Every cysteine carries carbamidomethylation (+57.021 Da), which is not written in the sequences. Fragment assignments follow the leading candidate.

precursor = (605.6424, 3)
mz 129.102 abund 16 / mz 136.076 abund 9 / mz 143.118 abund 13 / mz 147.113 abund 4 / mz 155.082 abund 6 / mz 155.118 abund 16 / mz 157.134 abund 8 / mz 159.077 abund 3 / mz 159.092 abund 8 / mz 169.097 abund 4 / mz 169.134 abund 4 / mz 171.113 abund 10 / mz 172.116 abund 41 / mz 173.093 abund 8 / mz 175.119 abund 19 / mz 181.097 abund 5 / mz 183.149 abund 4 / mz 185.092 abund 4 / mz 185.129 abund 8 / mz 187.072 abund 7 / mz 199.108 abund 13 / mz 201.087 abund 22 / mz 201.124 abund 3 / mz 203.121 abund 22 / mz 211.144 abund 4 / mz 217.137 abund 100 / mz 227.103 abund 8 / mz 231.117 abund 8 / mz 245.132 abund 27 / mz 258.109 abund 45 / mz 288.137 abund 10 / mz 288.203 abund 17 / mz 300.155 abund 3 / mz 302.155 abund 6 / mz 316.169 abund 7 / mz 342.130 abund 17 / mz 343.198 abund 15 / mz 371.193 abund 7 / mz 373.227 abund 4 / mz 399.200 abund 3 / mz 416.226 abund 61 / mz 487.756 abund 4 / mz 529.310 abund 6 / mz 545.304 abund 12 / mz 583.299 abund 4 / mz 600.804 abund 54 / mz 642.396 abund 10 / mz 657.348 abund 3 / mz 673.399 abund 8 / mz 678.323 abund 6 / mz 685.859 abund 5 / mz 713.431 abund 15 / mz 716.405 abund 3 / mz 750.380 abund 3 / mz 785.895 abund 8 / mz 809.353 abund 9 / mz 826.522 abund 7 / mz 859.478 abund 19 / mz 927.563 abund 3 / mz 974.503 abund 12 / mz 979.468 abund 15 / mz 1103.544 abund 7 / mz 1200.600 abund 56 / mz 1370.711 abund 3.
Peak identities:
143.118 GL-CO internal
157.134 LA-CO internal
159.077 EG-CO internal
159.092 immonium W
171.113 GL internal
173.093 AE-CO internal
175.119 y1
183.149 LP-CO internal
185.129 LA internal
187.072 EG internal
199.108 PE-CO internal
201.087 AE internal
211.144 LP internal
217.137 a2
227.103 PE internal
245.132 b2
258.109 QE internal
288.203 y2
300.155 EGL internal
316.169 b3
342.130 PED internal
371.193 QEL internal
487.756 y7++
545.304 y4
600.804 y9++
657.348 y10++
673.399 y5
685.859 y11++
750.380 y12++
785.895 y13++
859.478 y6
974.503 y7
1103.544 y8
1200.600 y9
1370.711 y11
Best candidate: MLAEGLPEDWKQELR
Confidence: 0.99
Mods: none
Formula: C80H127N21O25S
Matched intensity: 63%
Bonds covered: 12 of 14
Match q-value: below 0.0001
Protein: Uracil-DNA glycosylase (ung, Q1DE97)
Location: 1-15
Neutral mass: 1813.905 Da
Order not shown by the fragments: M1-L2, Q12-E13

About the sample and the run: The sample comes from Myxococcus xanthus DK 1622. The sample: strain: DK1622 derivative. Proteins were proteolysed with trypsin. MS used: Q Exactive.